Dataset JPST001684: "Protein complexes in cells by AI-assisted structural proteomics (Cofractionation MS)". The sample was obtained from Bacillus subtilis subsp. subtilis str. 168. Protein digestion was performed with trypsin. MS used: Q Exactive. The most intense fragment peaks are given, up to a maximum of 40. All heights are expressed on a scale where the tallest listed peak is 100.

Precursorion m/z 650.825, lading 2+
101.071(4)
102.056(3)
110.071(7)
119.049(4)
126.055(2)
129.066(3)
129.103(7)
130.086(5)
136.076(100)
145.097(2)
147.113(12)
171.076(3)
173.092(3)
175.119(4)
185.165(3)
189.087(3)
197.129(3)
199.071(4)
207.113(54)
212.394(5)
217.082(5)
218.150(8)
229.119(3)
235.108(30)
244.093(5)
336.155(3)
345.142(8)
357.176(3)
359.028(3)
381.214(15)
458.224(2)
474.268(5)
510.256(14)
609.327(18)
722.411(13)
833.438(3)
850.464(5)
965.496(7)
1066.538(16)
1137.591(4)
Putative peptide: YATDQIVEYAK
How sure: 99%
Share of listed intensity explained: 89% | From protein: Adenine phosphoribosyltransferase (apt, O34443) | Protein's organism: Bacillus subtilis | Measured neutral mass: 1299.635 Da | Stretches of unproven order: none
What each peak is: [(136.076, "Imm-Y"), (207.113, "a2"), (235.108, "b2"), (609.327, "y5"), (1066.538, "y9"), (381.214, "y3"), (510.256, "y4"), (722.411, "y6"), (147.113, "y1"), (218.150, "y2"), (345.142, "int TDQ"), (965.496, "y8"), (129.103, "y1-H2O"), (130.086, "y1-NH3"), (850.464, "y7"), (217.082, "int TD"), (244.093, "int DQ"), (101.071, "Imm-Q"), (199.071, "int TD-H2O"), (1137.591, "y10"), (189.087, "int TD-CO"), (173.092, "int AT"), (833.438, "y7-NH3"), (357.176, "int DQI"), (102.056, "Imm-E"), (229.119, "int VE"), (336.155, "b3"), (145.097, "int AT-CO"), (458.224, "int TDQI")]